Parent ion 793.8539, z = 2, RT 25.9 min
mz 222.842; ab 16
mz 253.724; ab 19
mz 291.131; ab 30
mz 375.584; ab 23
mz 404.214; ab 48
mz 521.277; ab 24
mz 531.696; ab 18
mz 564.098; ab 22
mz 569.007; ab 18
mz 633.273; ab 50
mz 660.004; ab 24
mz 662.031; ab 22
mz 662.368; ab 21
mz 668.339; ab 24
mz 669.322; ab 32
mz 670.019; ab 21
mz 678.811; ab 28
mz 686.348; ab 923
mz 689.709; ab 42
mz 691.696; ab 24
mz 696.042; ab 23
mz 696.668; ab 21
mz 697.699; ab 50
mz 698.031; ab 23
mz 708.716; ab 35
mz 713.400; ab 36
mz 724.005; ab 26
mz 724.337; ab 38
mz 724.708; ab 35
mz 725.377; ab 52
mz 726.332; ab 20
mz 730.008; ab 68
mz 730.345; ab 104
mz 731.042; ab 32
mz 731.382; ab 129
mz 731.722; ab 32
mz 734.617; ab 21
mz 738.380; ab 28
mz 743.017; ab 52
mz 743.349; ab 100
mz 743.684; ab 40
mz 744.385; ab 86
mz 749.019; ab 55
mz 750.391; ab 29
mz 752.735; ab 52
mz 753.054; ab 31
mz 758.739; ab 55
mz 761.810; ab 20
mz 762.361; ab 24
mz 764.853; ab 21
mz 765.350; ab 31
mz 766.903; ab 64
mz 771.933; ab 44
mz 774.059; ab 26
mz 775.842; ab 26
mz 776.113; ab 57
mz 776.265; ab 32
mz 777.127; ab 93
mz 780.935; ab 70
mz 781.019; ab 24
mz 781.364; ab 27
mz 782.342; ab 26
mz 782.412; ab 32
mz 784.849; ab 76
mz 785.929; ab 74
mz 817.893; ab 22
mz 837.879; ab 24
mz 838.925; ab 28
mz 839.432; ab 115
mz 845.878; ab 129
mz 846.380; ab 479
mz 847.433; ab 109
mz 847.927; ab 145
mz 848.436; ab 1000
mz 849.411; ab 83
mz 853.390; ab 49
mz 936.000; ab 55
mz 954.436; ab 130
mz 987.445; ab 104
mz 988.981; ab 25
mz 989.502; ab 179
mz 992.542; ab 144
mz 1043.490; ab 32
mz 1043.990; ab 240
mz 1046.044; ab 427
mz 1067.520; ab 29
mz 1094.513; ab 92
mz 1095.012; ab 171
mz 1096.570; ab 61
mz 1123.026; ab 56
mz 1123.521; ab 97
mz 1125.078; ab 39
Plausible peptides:
1. TSDTDITAC(cam)TWTSK: highly likely
Mods: carbamidomethylation on C9
Formula: C65H103N17O27S
Theoretical neutral mass: 1585.6930 Da
Intensity explained: 5%
Backbone bonds with an ion: 4 of 13
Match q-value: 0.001
Neutral mass: 1585.693 Da
Peak identities: 954.436 y8 | 784.849 prec-H2O++ | 633.273 b6 | 853.390 y7 | 1067.520 y9 | 521.277 y4

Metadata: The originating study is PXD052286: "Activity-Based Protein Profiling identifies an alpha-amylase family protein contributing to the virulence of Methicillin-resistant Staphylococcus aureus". The sample was prepared from Staphylococcus aureus. The sample: strain: USA300 JE2; material: cells; medium: tryptic soy agar with 100 mM MgCl2; time: 24 h growth; extract: streptavidin enrichment of probe-labelled proteins. The sample was digested using trypsin. Run on LTQ Orbitrap, fragmented with CID.